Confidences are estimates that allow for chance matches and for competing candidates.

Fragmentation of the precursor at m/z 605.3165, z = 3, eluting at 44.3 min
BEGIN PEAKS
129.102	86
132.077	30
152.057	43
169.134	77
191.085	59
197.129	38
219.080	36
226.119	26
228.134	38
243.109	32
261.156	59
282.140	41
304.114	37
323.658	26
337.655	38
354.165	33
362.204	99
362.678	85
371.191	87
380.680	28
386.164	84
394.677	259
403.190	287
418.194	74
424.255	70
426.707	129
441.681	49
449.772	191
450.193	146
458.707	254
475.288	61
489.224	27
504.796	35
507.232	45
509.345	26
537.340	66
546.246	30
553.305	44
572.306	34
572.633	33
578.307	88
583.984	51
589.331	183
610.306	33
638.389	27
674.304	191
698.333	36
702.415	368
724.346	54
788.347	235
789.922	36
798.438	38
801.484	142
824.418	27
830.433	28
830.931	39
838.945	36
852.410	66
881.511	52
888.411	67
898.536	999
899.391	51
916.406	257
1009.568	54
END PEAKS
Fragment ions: y2+ 261.16, y3+ 362.20, y4+ 475.29, y5+ 589.33, y6+ 702.42, y7+ 801.48, y8+ 898.54, y8++ 449.77, y14++ 798.44, b2+ 219.08, b4+ 489.22, b5+ 546.25, b6+ 674.30, b6++ 337.66, b7+ 788.35, b7++ 394.68, b8+ 916.41, b8++ 458.71, b9++ 507.23, y1-H2O+ 129.10, y5-NH3+ 572.31, y8-NH3+ 881.51, y9-NH3+ 1009.57, y9-H2O++ 504.80, y14-NH3++ 789.92, b6-CH4SO+ 610.31, b7-CH4SO+ 724.35, b7-NH3++ 386.16, b8-CH4SO+ 852.41, b8-NH3++ 450.19, a2+ 191.09, a8+ 888.41, precursor-CH4SO+++ 583.98, internal-PV-CO 169.13, internal-PV 197.13, internal-QP 226.12, internal-LN 228.13, internal-QN 243.11, internal-PVLN 424.26, internal-PVLNI 537.34, internal-PVLNIT 638.39
Peptide: M(ox)ANRGQNQPVLNITNK
Assignment confidence: almost certain
Modifications: oxidation on M1
Elemental formula: C74H128N26O25S
Protein match: Carbamoyl-phosphate synthase [ammonia], mitochondrial (CPS1, P31327)
Organism: Homo sapiens
Stretches of unproven order: M1-A2, N3-R4, N15-K16

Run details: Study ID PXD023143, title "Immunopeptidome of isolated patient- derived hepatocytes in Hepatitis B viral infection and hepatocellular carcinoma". Taxonomy: Homo sapiens. Conditions of this sample: extract: HLA-I bound peptides (immunoprecipitation). Note that the peptides were measured with no protease digestion. Acquisition: HCD on Orbitrap Fusion Lumos.